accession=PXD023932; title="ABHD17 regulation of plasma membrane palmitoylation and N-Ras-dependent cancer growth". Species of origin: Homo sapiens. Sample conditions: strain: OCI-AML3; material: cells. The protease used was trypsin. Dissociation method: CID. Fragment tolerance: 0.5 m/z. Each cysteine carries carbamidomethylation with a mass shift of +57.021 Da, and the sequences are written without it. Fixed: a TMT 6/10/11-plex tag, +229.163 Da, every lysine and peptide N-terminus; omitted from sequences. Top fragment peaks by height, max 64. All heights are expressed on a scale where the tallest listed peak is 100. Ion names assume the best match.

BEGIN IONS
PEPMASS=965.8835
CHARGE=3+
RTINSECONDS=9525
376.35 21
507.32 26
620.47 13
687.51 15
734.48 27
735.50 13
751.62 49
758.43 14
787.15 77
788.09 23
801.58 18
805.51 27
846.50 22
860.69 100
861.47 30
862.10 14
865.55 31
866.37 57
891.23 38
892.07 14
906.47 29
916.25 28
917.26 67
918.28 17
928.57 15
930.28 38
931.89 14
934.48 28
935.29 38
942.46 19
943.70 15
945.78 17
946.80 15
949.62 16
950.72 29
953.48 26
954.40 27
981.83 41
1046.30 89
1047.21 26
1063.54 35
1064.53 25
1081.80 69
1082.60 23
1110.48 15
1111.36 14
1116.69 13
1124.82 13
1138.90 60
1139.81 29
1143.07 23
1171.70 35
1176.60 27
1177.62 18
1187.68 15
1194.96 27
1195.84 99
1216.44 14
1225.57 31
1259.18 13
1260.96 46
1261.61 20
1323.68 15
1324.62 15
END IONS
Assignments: 860.69: b12++, 1046.30: b15++, 787.15: b11++, 1081.80: b16++, 917.26: b13++, 1138.90: b17++, 751.62: b10++, 1260.96: b19++, 981.83: b14++, 1063.54: y7+, 934.48: y6+, 1176.60: y8+, 805.51: y5+, 734.48: y4+, 507.32: y2+, 1064.53: y7+ isotope, 376.35: y1+, 801.58: b3+, 1177.62: y8+ isotope, 1323.68: y9+, 1324.62: y9+ isotope, 687.51: b9++, 1187.68: b7+, 620.47: y3+, 735.50: y4+ isotope
Top hit: TLKPGTMSVQAFLEEANLMK (99%)
Modifications: only the fixed ones | Molecular formula: C121[13C]12H222N27[15N]3O36S2 | Monoisotopic mass: 2894.6218 Da | Precursor mass error: +2.4 ppm | Intensity explained: 49% | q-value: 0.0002 | Source protein: Tyrosine-protein kinase Lyn (LYN, P07948) | Taxon: Homo sapiens | Order taken from the database: T1-K3, P4-M7, S8-V9